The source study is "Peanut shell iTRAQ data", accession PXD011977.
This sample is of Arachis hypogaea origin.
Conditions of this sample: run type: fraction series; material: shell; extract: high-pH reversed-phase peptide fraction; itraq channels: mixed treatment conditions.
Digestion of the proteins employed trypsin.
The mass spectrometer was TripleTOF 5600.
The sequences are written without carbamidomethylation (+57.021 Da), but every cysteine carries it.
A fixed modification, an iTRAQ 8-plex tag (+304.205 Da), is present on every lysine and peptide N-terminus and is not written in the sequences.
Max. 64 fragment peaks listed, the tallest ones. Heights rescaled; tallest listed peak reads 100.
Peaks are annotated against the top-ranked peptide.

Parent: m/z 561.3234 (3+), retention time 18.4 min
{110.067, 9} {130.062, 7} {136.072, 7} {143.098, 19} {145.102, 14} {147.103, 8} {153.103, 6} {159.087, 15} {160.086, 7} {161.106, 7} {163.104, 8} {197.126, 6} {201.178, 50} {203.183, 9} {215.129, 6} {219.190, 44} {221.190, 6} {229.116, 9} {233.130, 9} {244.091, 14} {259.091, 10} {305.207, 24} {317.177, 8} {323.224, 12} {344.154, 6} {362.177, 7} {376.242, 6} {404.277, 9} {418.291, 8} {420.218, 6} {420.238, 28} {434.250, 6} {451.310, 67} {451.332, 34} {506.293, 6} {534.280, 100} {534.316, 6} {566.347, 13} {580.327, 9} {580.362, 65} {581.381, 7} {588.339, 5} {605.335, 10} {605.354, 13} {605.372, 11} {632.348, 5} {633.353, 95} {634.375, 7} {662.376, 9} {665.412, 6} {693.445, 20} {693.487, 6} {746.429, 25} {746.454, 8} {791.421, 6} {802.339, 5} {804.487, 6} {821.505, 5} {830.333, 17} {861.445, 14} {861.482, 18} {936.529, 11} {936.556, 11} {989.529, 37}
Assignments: 229.12: int. ID, 244.09: int. DQ, 420.24: b1, 451.31: y1, 506.29: a2, 534.28: b2, 580.36: y2, 605.35: a3, 633.35: b3, 693.45: y3, 746.43: b4, 804.49: y4-NH3, 821.51: y4, 861.45: b5, 936.53: y5, 989.53: b6
Leading candidate: DNVIDQIEK (confidence 99%)
Calculated monoisotopic mass: 1680.9508 Da
Precursor mass error: -1.4 ppm
Explained intensity: 49%
Cleavages seen: 8 of 8
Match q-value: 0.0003
Measured neutral mass: 1680.948 Da
Residues the ladder does not order: none